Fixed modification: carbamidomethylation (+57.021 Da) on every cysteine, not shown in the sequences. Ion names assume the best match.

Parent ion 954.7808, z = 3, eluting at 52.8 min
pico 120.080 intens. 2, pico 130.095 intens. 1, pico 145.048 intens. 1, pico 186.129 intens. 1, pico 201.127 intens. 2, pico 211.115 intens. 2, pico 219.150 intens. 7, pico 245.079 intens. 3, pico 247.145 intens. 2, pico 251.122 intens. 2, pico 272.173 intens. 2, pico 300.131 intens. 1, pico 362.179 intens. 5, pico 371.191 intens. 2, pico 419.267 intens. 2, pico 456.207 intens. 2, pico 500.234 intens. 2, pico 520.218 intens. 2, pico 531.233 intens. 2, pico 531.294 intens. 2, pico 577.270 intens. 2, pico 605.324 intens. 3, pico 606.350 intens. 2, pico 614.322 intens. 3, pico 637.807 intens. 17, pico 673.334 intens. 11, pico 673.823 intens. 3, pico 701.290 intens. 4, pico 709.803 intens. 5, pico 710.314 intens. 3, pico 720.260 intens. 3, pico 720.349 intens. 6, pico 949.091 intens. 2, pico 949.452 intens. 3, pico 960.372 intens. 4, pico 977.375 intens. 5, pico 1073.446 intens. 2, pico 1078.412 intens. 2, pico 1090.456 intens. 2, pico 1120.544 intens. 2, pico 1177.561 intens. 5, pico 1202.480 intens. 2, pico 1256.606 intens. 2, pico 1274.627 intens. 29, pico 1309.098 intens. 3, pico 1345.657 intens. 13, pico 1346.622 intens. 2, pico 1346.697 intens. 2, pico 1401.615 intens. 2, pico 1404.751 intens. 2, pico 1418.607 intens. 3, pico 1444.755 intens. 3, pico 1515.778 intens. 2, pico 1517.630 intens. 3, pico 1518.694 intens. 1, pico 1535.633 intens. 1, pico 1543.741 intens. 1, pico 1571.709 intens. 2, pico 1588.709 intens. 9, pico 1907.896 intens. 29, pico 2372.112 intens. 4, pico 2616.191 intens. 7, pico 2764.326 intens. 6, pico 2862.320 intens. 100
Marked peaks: 2862.320: parent; 1274.627: y13; 637.807: y13^2; 1345.657: y14; 673.334: y14^2; 1588.709: b14; 2616.191: y25; 219.150: a2; 720.349: y7; 977.375: b8; 1177.561: y12; 960.372: b8-NH3; 2372.112: y23; 1444.755: y15; 605.324: y6; 1418.607: b12; 247.145: b2; 371.191: internal QEL; 419.267: y4; 456.207: internal PGSDV; 1073.446: b9-NH3; 1090.456: b9; 1202.480: b10-NH3; 1256.606: y13-H2O; 1120.544: y11; 120.080: Imm-F; 201.127: y4-H2O^2; 500.234: internal QELE; 1515.778: y16; 1571.709: b14-NH3; 949.091: parent-NH3^3
Suggested sequence: FVDENDQELEQAVAPGSDVVDDASGKK
How sure: 0.99
Close rivals: none
Modified residues: none
Theoretical neutral mass: 2861.3203 Da
Share of listed intensity explained: 71%
Bonds covered: 13 of 26
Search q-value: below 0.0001
Precursor neutral mass: 2861.321 Da
Residues the ladder does not order: F1-V2, D3-E4, N5-E8, E10-Q11, S17-V20, D22-A23, S24-K27

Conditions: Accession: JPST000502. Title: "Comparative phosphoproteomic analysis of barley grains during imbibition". The sample: organism: Hordeum vulgare; strain: Golden Promise; material: embryo; extract: phosphopeptide enrichment (HAMMOC, titania). The peptides result from digestion with trypsin. Instrument of acquisition: TripleTOF 5600.